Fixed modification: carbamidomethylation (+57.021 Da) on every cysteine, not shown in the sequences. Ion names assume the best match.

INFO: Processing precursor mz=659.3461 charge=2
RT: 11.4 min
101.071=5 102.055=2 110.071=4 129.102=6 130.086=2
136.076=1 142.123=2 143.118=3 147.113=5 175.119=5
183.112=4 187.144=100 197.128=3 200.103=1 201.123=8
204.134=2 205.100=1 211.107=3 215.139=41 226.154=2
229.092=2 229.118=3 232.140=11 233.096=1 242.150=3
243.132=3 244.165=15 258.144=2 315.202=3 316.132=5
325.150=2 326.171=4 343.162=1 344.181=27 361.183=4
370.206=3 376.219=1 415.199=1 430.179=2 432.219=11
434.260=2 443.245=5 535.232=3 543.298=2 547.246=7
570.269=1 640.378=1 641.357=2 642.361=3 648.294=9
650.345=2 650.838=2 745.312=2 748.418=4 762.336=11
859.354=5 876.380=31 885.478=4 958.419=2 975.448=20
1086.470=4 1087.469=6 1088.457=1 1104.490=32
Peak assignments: 147.113: y(1) +K | 376.219: y(3) +TQ | 748.418: y(7) | 885.478: y(8) +H | 443.245: y(8)++ | 543.298: y(10)++ +TV | 233.096: b(2) +MT | 570.269: b(5) +TVH | 129.102: y(1)-H2O | 130.086: y(1)-NH3 | 258.144: y(2)-NH3 | 316.132: b(3)-H2O | 415.199: b(4)-H2O | 205.100: a(2) | 650.345: prec-H2O++ | 650.838: prec-NH3++ | 101.071: immonium Q | 110.071: immonium H
Putative peptide: MTTVHSITATQK
P(correct): 90%
Mods: none
Elemental formula: C55H96N16O19S
Precursor error: +1.4 ppm
Bonds covered: 5 of 11
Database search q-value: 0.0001
Apparently also in the isolation window: TIEVNNTDAEGR (2+, m/z 659.82): 175.119: y(1) | 215.139: b(2) | 232.140: y(2) | 344.181: b(3) | 361.183: y(3) | 432.219: y(4) | 547.246: y(5) | 648.294: y(6) | 762.336: y(7) | 876.380: y(8) | 975.448: y(9) | 1104.490: y(10)

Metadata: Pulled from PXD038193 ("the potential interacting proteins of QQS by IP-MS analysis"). The sample originates from Arabidopsis thaliana. The sample: material: anthers; time: flower stage 12-15; genotype: wild type; extract: anti-FLAG immunoprecipitation. Protein cleavage by trypsin. Instrument and fragmentation method: LTQ, HCD.